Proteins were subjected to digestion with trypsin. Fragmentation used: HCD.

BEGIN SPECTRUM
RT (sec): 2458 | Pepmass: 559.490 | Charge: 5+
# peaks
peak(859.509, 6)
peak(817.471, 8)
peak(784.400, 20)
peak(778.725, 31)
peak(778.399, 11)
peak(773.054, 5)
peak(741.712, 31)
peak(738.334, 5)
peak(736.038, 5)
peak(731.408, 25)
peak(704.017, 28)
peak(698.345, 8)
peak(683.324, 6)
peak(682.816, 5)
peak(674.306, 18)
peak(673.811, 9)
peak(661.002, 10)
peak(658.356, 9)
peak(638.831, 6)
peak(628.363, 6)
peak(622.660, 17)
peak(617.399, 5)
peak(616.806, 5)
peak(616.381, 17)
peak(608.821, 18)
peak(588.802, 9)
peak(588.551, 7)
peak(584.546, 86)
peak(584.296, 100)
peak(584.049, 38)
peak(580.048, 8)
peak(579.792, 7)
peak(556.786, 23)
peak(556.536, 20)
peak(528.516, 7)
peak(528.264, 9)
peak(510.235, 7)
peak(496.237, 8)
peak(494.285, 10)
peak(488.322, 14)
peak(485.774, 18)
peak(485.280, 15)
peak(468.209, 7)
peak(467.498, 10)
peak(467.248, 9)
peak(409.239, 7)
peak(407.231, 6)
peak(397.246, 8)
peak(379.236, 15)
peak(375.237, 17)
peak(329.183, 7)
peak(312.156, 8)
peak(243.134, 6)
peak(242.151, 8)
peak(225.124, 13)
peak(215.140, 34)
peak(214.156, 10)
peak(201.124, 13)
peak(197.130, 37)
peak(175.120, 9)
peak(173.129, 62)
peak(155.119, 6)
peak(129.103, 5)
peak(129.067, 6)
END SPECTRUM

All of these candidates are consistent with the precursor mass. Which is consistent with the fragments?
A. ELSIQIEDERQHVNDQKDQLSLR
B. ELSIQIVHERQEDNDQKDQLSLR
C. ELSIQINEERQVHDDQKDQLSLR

Chosen: A (ELSIQIEDERQHVNDQKDQLSLR). Matching the b and y ions to the spectrum gives 15 for A, 12 for B and 11 for C.

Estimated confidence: 0.99
Annotated peaks: a2 = 215.140, y18^3 = 741.712, y17^3 = 704.017, y6 = 731.408, y19^3 = 784.400, y8-17^2 = 485.774, y10^2 = 608.821, y5 = 616.381, y15^3 = 622.660, y3 = 375.237, y8-18^2 = 485.280, y4 = 488.322, b2-18 = 225.124, y8^2 = 494.285, y16^3 = 661.002, y11^2 = 658.356, y1 = 175.120, b3-18 = 312.156, internal-SIQ = 329.183, b2 = 243.134, y7 = 859.509